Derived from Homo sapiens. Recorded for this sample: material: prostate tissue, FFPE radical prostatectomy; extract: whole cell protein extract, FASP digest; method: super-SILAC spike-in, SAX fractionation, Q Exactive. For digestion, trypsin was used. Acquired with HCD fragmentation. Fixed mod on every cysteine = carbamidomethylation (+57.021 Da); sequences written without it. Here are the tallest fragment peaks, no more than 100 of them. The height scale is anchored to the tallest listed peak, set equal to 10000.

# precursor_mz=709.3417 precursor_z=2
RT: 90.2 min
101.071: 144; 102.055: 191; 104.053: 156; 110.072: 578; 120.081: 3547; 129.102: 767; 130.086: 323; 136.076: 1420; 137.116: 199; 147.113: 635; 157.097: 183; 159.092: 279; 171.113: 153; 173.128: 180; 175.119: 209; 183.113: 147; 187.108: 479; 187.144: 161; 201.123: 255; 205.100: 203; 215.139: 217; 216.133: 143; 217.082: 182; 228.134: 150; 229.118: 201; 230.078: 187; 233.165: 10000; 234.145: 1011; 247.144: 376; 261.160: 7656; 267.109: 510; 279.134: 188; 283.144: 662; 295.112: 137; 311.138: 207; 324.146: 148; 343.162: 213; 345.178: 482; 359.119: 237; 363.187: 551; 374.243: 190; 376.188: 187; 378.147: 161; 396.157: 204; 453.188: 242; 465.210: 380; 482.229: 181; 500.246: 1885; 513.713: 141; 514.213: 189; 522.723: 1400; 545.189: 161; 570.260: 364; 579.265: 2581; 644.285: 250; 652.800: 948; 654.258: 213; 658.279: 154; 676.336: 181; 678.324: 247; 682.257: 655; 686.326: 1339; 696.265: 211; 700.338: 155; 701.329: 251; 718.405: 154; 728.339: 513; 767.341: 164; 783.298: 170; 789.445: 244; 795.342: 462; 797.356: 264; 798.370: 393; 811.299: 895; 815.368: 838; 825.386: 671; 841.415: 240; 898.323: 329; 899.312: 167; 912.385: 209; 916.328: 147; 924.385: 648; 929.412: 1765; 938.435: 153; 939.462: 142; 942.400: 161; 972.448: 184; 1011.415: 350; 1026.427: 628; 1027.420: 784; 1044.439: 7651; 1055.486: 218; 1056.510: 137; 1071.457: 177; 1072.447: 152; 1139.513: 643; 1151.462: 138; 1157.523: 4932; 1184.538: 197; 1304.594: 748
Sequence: IFIN(deam)NEWHESK
Estimated confidence: 99%
Formula: C65H92N16O20 | Calculated mass: 1416.6674 Da | Bond coverage: 10 of 10 | Protein match: Retinaldehyde dehydrogenase 3 (ALDH1A3, P47895) | Residues: 34-44 | Neutral mass: 1416.669 Da
Peak annotations:
- 147.113: y1+
- 234.145: y2+
- 363.187: y3+
- 500.246: y4+
- 686.326: y5+
- 815.368: y6+
- 929.412: y7+
- 465.210: y7++
- 1044.439: y8+
- 522.723: y8++
- 1157.523: y9+
- 579.265: y9++
- 1304.594: y10+
- 652.800: y10++
- 261.160: b2+
- 374.243: b3+
- 1055.486: b8+
- 1184.538: b9+
- 129.102: y1-H2O+
- 130.086: y1-NH3+
- 216.133: y2-H2O+
- 345.178: y3-H2O+
- 797.356: y6-H2O+
- 912.385: y7-NH3+
- 1026.427: y8-H2O+
- 1027.420: y8-NH3+
- 513.713: y8-H2O++
- 514.213: y8-NH3++
- 1139.513: y9-H2O+
- 570.260: y9-H2O++
- 644.285: y10-NH3++
- 233.165: a2+
- 700.338: precursor-H2O++
- 201.123: internal IN(deam)-CO
- 217.082: internal ES
- 229.118: internal IN(deam)
- 230.078: internal N(deam)N
- 267.109: internal HE
- 324.146: internal WH
- 343.162: internal IN(deam)N
- 359.119: internal N(deam)NE
- 376.188: internal FIN(deam)
- 453.188: internal EWH
- 102.055: imm E
- 110.072: imm H
- 120.081: imm F
- 159.092: imm W